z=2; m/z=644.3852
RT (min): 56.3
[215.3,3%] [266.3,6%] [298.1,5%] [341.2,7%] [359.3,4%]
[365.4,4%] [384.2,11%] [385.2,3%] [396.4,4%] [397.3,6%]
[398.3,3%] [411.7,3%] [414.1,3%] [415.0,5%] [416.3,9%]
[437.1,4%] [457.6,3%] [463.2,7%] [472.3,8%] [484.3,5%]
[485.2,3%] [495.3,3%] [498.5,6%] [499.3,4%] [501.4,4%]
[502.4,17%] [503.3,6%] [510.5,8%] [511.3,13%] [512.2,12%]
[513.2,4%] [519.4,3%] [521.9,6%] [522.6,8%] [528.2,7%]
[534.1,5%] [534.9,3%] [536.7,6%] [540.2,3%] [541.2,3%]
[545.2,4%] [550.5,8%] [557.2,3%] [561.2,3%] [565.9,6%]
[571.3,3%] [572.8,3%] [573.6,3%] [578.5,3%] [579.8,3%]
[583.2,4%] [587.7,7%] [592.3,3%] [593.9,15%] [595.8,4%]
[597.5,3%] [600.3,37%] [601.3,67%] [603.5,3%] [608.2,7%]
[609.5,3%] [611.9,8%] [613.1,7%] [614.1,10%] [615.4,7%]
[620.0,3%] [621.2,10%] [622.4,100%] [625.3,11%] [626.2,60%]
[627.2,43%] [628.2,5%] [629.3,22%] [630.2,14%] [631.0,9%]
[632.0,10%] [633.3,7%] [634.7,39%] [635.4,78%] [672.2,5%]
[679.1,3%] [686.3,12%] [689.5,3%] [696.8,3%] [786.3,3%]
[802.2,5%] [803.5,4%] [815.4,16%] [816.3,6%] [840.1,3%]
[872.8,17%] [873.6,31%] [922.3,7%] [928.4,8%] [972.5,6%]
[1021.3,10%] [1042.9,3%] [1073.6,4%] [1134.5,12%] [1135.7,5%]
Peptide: LTTVPPNVAELK(+6.02), probability 65%
Observed mass: 1286.756 Da
Fragment annotation: 266.3 is y2 +LK(+6.02), 873.6 is y8, 972.5 is y9 +V, 1073.6 is y10 +T, 215.3 is b2 +LT, 298.1 is b3-H2O, 397.3 is b4-H2O, 484.3 is a5, 635.4 is prec-H2O²⁺

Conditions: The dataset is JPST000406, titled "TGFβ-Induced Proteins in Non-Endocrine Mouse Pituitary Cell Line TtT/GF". The specimen is from Mus musculus. Conditions of this sample: strain: TtT/GF; material: cultured cells; silac mix: vehicle (light) and TGFβ (heavy); fraction: fraction 11. Enzyme: trypsin. Instrument = LTQ Orbitrap. Fragment masses are of low resolution, good to about 0.5 m/z.